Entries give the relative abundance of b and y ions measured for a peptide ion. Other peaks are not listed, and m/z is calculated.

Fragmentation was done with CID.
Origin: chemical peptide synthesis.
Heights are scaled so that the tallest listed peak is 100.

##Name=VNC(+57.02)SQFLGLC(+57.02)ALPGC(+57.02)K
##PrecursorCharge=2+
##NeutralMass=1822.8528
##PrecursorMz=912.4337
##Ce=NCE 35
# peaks
307.143; 4.0 "y2"
364.165; 4.0 "y3"
374.149; 2.0 "b3"
459.730; 1.0 "y8^2"
461.181; 100.0 "b4"
488.241; 2.0 "y9^2"
574.302; 11.0 "y5"
589.240; 5.0 "b5"
618.317; 2.0 "y11^2"
645.339; 10.0 "y6"
736.308; 11.0 "b6"
805.370; 45.0 "y7"
849.392; 21.0 "b7"
862.899; 3.0 "y15^2"
918.454; 3.0 "y8"
975.475; 67.0 "y9"
1019.498; 14.0 "b9"
1088.559; 22.0 "y10"
1179.529; 6.0 "b10"
1235.628; 20.0 "y11"
1250.566; 14.0 "b11"
1363.650; 83.0 "b12"
1450.718; 6.0 "y13"
1460.703; 2.0 "b13"
1677.755; 4.0 "b15"
$$$$

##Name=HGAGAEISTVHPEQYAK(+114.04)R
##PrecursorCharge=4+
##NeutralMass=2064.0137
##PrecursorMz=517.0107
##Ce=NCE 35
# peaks
195.088; 2.0 "b2"
197.595; 1.0 "b5^2"
244.651; 2.0 "y3^2"
262.117; 6.0 "b6^2"
318.659; 14.0 "b7^2"
323.146; 3.0 "b4"
326.182; 4.0 "y4^2"
362.175; 11.0 "b8^2"
381.528; 3.0 "y8^3"
386.528; 1.0 "b12^3"
390.212; 3.0 "y5^2"
394.183; 20.0 "b5"
417.257; 10.0 "y2"
429.542; 1.0 "b13^3"
448.234; 4.0 "y10^3"
454.733; 2.0 "y6^2"
472.229; 4.0 "b14^3"
477.244; 41.0 "y11^3"
488.294; 11.0 "y3"
503.259; 32.0 "y7^2"
523.226; 66.0 "b6"
526.583; 2.0 "b15^3"
530.762; 3.0 "b11^2"
550.262; 2.0 "b16^3"
557.953; 1.0 "y13^3"
571.789; 9.0 "y8^2"
579.289; 1.0 "b12^2"
621.323; 28.0 "y9^2"
630.975; 2.0 "b17^3"
636.310; 20.0 "b7"
643.810; 7.0 "b13^2"
651.357; 16.0 "y4"
671.847; 37.0 "y10^2"
707.839; 14.0 "b14^2"
715.363; 100.0 "y11^2"
723.342; 1.0 "b8"
771.905; 12.0 "y12^2"
779.416; 2.0 "y5"
789.371; 7.0 "b15^2"
824.889; 2.0 "b16^2"
1005.511; 2.0 "y7"
$$$$

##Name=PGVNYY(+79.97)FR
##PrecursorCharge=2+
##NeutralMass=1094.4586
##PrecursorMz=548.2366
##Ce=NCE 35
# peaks
155.081; 4.0 "b2"
175.119; 3.0 "y1"
254.150; 20.0 "b3"
322.187; 14.0 "y2"
368.193; 19.0 "b4"
421.665; 2.0 "y5^2"
471.199; 4.0 "y6^2"
499.710; 24.0 "y7^2"
531.256; 21.0 "b5"
565.217; 53.0 "y3"
728.280; 63.0 "y4"
774.286; 6.0 "b6"
842.323; 100.0 "y5"
921.354; 6.0 "b7"
941.392; 22.0 "y6"
998.413; 34.0 "y7"
$$$$

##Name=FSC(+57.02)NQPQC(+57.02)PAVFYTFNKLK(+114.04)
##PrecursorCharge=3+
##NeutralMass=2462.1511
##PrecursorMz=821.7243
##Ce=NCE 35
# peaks
261.156; 21.0 "y1"
374.240; 16.0 "y2"
382.227; 1.0 "y5^2"
395.138; 6.0 "b3"
432.751; 4.0 "y6^2"
502.335; 14.0 "y3"
509.181; 12.0 "b4"
514.282; 11.0 "y7^2"
587.816; 13.0 "y8^2"
616.378; 30.0 "y4"
637.240; 100.0 "b5"
672.869; 4.0 "y10^2"
721.396; 36.0 "y11^2"
734.293; 3.0 "b6"
763.446; 54.0 "y5"
801.411; 32.0 "y12^2"
862.351; 10.0 "b7"
864.494; 53.0 "y6"
865.440; 35.0 "y13^2"
977.996; 16.0 "y15^2"
1022.382; 18.0 "b8"
1027.557; 39.0 "y7"
1035.017; 9.0 "y16^2"
1045.467; 4.0 "b17^2"
1102.009; 50.0 "b18^2"
1115.033; 7.0 "y17^2"
1119.435; 2.0 "b9"
1158.549; 5.0 "y18^2"
1174.625; 41.0 "y8"
1190.472; 8.0 "b10"
1273.694; 9.0 "y9"
1289.540; 20.0 "b11"
1344.731; 1.0 "y10"
1436.609; 5.0 "b12"
1441.784; 3.0 "y11"
1599.672; 1.0 "b13"
1601.814; 2.0 "y12"
$$$$

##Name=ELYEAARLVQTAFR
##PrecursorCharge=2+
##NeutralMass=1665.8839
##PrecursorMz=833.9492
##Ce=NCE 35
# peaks
243.134; 2.0 "b2"
322.187; 3.0 "y2"
393.224; 12.0 "y3"
406.197; 2.0 "b3"
494.272; 16.0 "y4"
495.796; 6.0 "y8^2"
523.287; 2.0 "b9^2"
531.314; 2.0 "y9^2"
535.240; 3.0 "b4"
566.833; 63.0 "y10^2"
587.317; 4.0 "b10^2"
606.277; 3.0 "b5"
622.331; 30.0 "y5"
631.354; 3.0 "y11^2"
637.841; 2.0 "b11^2"
673.359; 2.0 "b12^2"
677.314; 4.0 "b6"
712.886; 10.0 "y12^2"
721.399; 34.0 "y6"
769.428; 100.0 "y13^2"
946.499; 9.0 "b8"
1045.568; 42.0 "b9"
1173.626; 23.0 "b10"
1274.674; 10.0 "b11"
1345.711; 20.0 "b12"
1492.779; 30.0 "b13"
$$$$

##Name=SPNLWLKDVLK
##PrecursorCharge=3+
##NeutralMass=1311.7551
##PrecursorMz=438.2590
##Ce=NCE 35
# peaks
147.113; 16.0 "y1"
185.092; 20.0 "b2"
237.650; 1.0 "y4^2"
260.197; 21.0 "y2"
299.135; 3.0 "b3"
301.697; 7.0 "y5^2"
359.265; 82.0 "y3"
412.219; 2.0 "b4"
451.279; 2.0 "y7^2"
474.292; 64.0 "y4"
477.756; 8.0 "b8^2"
507.821; 48.0 "y8^2"
527.290; 12.0 "b9^2"
564.842; 100.0 "y9^2"
583.832; 13.0 "b10^2"
598.298; 15.0 "b5"
602.387; 5.0 "y5"
613.369; 33.0 "y10^2"
711.382; 2.0 "b6"
715.471; 1.0 "y6"
839.477; 2.0 "b7"
901.551; 1.0 "y7"
954.504; 1.0 "b8"
1053.573; 2.0 "b9"
$$$$

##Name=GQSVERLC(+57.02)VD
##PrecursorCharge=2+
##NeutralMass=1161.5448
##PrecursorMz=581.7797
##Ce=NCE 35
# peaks
186.087; 4.0 "b2"
233.113; 11.0 "y2"
273.119; 2.0 "b3"
372.188; 2.0 "b4"
393.144; 12.0 "y3"
396.189; 1.0 "y6^2"
465.727; 11.0 "b8^2"
489.240; 4.0 "y8^2"
501.230; 32.0 "b5"
506.228; 27.0 "y4"
515.261; 100.0 "b9^2"
553.269; 3.0 "y9^2"
657.331; 9.0 "b6"
662.329; 7.0 "y5"
770.416; 24.0 "b7"
791.372; 17.0 "y6"
890.440; 9.0 "y7"
930.446; 29.0 "b8"
977.472; 26.0 "y8"
1029.515; 1.0 "b9"
$$$$

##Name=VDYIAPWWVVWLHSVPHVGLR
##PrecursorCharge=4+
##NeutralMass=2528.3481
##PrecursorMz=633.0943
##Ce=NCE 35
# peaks
215.103; 3.4 "b2"
339.706; 1.7 "y6^2"
378.166; 8.5 "b3"
491.250; 5.1 "b4"
501.286; 1.7 "y9^2"
557.828; 1.7 "y10^2"
562.287; 8.5 "b5"
581.352; 1.7 "y5"
624.346; 5.1 "y15^3"
650.867; 5.1 "y11^2"
656.697; 100.0 "y16^3"
678.405; 6.8 "y6"
700.401; 3.4 "y12^2"
718.070; 18.6 "y18^3"
749.936; 5.1 "y13^2"
810.767; 6.8 "y20^3"
842.975; 5.1 "y14^2"
936.015; 3.4 "y15^2"
984.541; 16.9 "y16^2"
1020.060; 15.3 "y17^2"
1076.602; 1.7 "y18^2"
$$$$

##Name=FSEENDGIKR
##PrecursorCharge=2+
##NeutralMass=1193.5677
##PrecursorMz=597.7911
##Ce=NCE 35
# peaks
175.119; 7.0 "y1"
235.108; 9.0 "b2"
303.214; 13.0 "y2"
351.698; 3.0 "y6^2"
364.150; 3.0 "b3"
416.298; 15.0 "y3"
473.319; 79.0 "y4"
480.741; 44.0 "y8^2"
493.193; 9.0 "b4"
510.735; 1.0 "b9^2"
524.257; 100.0 "y9^2"
588.346; 77.0 "y5"
607.236; 2.0 "b5"
702.389; 56.0 "y6"
722.263; 18.0 "b6"
779.284; 1.0 "b7"
831.432; 48.0 "y7"
892.368; 5.0 "b8"
960.474; 31.0 "y8"
1020.463; 6.0 "b9"
1047.506; 10.0 "y9"
$$$$

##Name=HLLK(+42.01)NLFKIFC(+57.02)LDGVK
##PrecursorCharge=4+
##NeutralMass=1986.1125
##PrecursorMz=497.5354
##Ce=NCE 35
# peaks
251.150; 3.0 "b2"
266.160; 2.0 "y5^2"
267.674; 7.0 "b4^2"
303.203; 4.0 "y3"
324.695; 18.0 "b5^2"
346.176; 3.0 "y6^2"
364.234; 2.0 "b3"
381.237; 53.0 "b6^2"
383.910; 2.0 "b9^3"
418.230; 12.0 "y4"
419.710; 7.0 "y7^2"
432.932; 6.0 "b10^3"
447.253; 4.0 "y11^3"
454.771; 2.0 "b7^2"
485.267; 4.0 "y12^3"
486.276; 10.0 "b11^3"
518.819; 2.0 "b8^2"
523.971; 1.0 "b12^3"
531.314; 16.0 "y5"
534.340; 3.0 "b4"
540.299; 8.0 "y9^2"
541.969; 1.0 "y13^3"
575.361; 10.0 "b9^2"
613.834; 100.0 "y10^2"
648.383; 23.0 "b5"
648.895; 11.0 "b10^2"
670.376; 19.0 "y11^2"
691.344; 6.0 "y6"
727.397; 29.0 "y12^2"
728.910; 9.0 "b11^2"
761.467; 1.0 "b6"
838.413; 1.0 "y7"
$$$$

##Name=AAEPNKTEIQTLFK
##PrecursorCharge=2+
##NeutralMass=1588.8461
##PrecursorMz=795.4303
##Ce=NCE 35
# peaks
143.081; 8.0 "b2"
272.124; 8.0 "b3"
294.181; 15.0 "y2"
356.685; 3.0 "b7^2"
369.177; 8.0 "b4"
407.265; 18.0 "y3"
483.220; 8.0 "b5"
490.277; 1.0 "y8^2"
508.313; 25.0 "y4"
541.777; 6.0 "b10^2"
554.324; 3.0 "y9^2"
592.301; 3.0 "b11^2"
611.315; 15.0 "b6"
636.372; 19.0 "y5"
648.843; 5.0 "b12^2"
659.872; 100.0 "y11^2"
712.362; 16.0 "b7"
724.393; 6.0 "y12^2"
749.456; 54.0 "y6"
759.912; 4.0 "y13^2"
841.405; 8.0 "b8"
878.498; 44.0 "y7"
954.489; 8.0 "b9"
979.546; 44.0 "y8"
1082.548; 12.0 "b10"
1107.641; 39.0 "y9"
1183.595; 11.0 "b11"
1221.684; 20.0 "y10"
1296.679; 8.0 "b12"
1318.737; 12.0 "y11"
1443.748; 4.0 "b13"
1447.779; 1.0 "y12"
$$$$

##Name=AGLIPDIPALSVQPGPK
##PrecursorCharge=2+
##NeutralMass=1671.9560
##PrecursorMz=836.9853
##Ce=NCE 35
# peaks
242.150; 2.0 "b3"
355.234; 8.0 "b4"
398.240; 5.0 "y4"
497.290; 2.0 "y10^2"
526.298; 2.0 "y5"
553.832; 2.0 "y11^2"
567.314; 7.0 "b6"
625.367; 2.0 "y6"
659.872; 36.0 "y13^2"
680.398; 28.0 "b7"
712.399; 9.0 "y7"
716.414; 3.0 "y14^2"
848.488; 1.0 "b9"
896.520; 2.0 "y9"
961.572; 4.0 "b10"
993.573; 100.0 "y10"
1106.657; 5.0 "y11"
1147.672; 1.0 "b12"
1221.684; 2.0 "y12"
1275.731; 3.0 "b13"
1318.737; 77.0 "y13"
$$$$